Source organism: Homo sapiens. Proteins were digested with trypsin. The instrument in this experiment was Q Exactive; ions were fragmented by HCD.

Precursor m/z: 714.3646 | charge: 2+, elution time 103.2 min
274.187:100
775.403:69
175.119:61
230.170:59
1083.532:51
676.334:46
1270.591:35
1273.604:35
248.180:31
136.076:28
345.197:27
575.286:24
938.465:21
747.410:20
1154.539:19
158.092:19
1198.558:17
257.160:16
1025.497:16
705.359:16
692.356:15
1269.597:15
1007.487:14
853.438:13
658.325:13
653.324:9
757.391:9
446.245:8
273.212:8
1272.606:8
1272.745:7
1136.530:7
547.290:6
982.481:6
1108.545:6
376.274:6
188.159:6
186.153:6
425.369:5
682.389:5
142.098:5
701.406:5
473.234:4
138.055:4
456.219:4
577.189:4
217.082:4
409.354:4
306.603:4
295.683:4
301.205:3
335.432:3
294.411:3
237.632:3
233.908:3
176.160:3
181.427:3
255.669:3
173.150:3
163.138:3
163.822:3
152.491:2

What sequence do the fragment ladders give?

Precursor neutral mass is 1426.715 Da (m/z 714.3646, charge state 2+).

y series, read from the C-terminus, starting from water plus a proton (19.018):
y1 175.119: +156.101 = R
y2 274.187: +99.068 = V
y? 653.324: +379.137 = an open gap
y? 853.438: +200.114 = a gap consistent with L/I + S, or T + V
y? 982.481: +129.043 = E
y? 1083.532: +101.051 = T
Gap from the last y ion to MH+: 344.19 = D with the terminal +229.16

b series, reading in from the N-terminus, initial value a proton (1.007):
b1 345.197: +344.190 = D with the terminal +229.16
b2 446.245: +101.048 = T
b3 575.286: +129.041 = E
b4 676.334: +101.048 = T
b5 775.403: +99.069 = V
b6 938.465: +163.062 = Y
b7 1025.497: +87.032 = S
b8 1154.539: +129.042 = E
The last b ion falls 255.17 short of MH+ minus water, which corresponds to a gap consistent with R + V

(tmt)-DTETVYSEVR matches; calculated mass 1426.714 Da.

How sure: 99%
Peak labels: 274.187 = y2; 775.403 = b5; 175.119 = y1; 230.170 = intact tag; 1083.532 = y9; 676.334 = b4; 136.076 = imm Y; 345.197 = b1; 575.286 = b3; 938.465 = b6; 747.410 = a5; 1154.539 = b8; 158.092 = y1-NH3; 257.160 = y2-NH3; 1025.497 = b7; 705.359 = parent-H2O(2+); 1007.487 = b7-H2O; 853.438 = y7; 658.325 = b4-H2O; 653.324 = y5; 757.391 = b5-H2O; 446.245 = b2; 1136.530 = b8-H2O; 547.290 = a3; 982.481 = y8; 473.234 = y4-NH3; 217.082 = internal-SE